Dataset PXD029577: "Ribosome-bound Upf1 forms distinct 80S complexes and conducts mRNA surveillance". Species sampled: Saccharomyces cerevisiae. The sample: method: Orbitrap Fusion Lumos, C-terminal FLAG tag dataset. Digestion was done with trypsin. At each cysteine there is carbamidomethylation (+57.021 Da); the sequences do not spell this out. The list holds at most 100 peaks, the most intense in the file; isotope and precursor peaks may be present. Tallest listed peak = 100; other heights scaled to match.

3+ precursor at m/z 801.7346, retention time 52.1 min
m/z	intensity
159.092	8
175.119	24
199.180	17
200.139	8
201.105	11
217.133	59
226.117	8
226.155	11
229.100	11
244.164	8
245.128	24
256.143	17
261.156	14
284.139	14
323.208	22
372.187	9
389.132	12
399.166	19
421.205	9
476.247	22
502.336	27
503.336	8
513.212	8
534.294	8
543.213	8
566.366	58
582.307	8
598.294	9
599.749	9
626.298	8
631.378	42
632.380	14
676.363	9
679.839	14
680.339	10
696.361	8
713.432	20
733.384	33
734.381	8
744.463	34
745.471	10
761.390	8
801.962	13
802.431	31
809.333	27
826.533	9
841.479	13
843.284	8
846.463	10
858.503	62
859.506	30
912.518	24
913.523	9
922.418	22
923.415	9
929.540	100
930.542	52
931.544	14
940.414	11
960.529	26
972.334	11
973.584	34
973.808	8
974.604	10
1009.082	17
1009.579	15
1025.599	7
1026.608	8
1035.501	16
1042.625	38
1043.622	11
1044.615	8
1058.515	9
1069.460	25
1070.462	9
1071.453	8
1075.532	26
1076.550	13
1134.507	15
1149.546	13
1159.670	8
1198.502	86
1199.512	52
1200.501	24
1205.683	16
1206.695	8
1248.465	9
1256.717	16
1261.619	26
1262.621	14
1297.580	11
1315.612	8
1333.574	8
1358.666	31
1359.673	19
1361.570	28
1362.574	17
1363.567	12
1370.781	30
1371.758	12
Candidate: IIM(ox)AHNEDEEYLANLETILR 99%
Mods: oxidation on M3; Chemical formula: C104H167N27O36S; Precursor mass error: +1.3 ppm; Matched intensity: 47%; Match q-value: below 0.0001; From protein: Nucleoporin NUP120 (NUP120, P35729); Order not fixed by the main ion series: I1-H5, N6-D8, T17-L19
Peak identities: 929.540 y8, 1198.502 b10, 858.503 y7, 930.542 y8+i, 1199.512 b10+i, 631.378 y5, 1042.625 y9, 744.463 y6, 859.506 y7+i, 1361.570 b11, 502.336 y4, 1069.460 b9, 175.119 y1, 912.518 y8-NH3, 922.418 b8-H2O, 1362.574 b11+i, 199.180 a2, 1205.683 y10, 1134.507 b10-CH4SO, 632.380 y5+i, 931.544 y8+2i, 841.479 y7-NH3, 1363.567 b11+2i, 1043.622 y9+i, 940.414 b8, 745.471 y6+i, 923.415 b8-H2O+i, 599.749 b10²⁺, 913.523 y8-NH3+i, 1070.462 b9+i, 503.336 y4+i, 582.307 b5, 1333.574 a11, 1206.695 y10+i, 761.390 b7-CH4SO, 1026.608 y9-NH3+i, 1025.599 y9-NH3